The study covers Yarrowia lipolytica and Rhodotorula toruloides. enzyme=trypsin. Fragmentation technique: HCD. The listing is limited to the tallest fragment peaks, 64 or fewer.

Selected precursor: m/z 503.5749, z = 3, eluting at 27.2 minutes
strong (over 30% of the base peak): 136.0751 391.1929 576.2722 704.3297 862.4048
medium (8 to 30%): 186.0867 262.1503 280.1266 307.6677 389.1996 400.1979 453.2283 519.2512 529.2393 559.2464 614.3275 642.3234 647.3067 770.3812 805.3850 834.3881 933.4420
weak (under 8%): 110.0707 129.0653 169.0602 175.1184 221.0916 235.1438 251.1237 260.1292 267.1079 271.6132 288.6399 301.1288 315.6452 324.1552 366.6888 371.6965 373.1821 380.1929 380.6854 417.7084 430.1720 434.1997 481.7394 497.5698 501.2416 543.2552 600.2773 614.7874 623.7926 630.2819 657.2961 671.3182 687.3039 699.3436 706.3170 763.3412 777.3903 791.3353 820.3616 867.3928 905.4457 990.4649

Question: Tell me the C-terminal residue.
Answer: R = arginine.

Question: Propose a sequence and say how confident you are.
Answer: VYHELYGAGQESR, almost certain, 99%

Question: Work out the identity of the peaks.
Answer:
m/z 175.1184: y1
m/z 262.1503: y2
m/z 391.1929: y3
m/z 519.2512: y4
m/z 260.1292: y4 2+
m/z 576.2722: y5
m/z 288.6399: y5 2+
m/z 647.3067: y6
m/z 324.1552: y6 2+
m/z 704.3297: y7
m/z 867.3928: y8
m/z 434.1997: y8 2+
m/z 623.7926: y11 2+
m/z 400.1979: b3
m/z 529.2393: b4
m/z 642.3234: b5
m/z 805.3850: b6
m/z 862.4048: b7
m/z 933.4420: b8
m/z 990.4649: b9
m/z 373.1821: y3-H2O
m/z 501.2416: y4-H2O
m/z 251.1237: y4-H2O 2+
m/z 559.2464: y5-NH3
m/z 280.1266: y5-NH3 2+
m/z 630.2819: y6-NH3
m/z 315.6452: y6-NH3 2+
m/z 687.3039: y7-NH3
m/z 481.7394: y9-H2O 2+
m/z 614.7874: y11-H2O 2+
m/z 235.1438: a2
m/z 614.3275: a5
m/z 777.3903: a6
m/z 905.4457: a8
m/z 497.5698: prec-H2O 3+
m/z 129.0653: GA internal
m/z 186.0867: GQ internal
m/z 221.0916: YG internal
m/z 267.1079: HE internal
m/z 301.1288: YH internal
m/z 380.1929: HEL internal
m/z 430.1720: YHE internal
m/z 543.2552: YHEL internal
m/z 110.0707: imm H
m/z 136.0751: imm Y

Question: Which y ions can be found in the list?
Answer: y1, y2, y3, y4, y5, y6, y7, y8 and y11.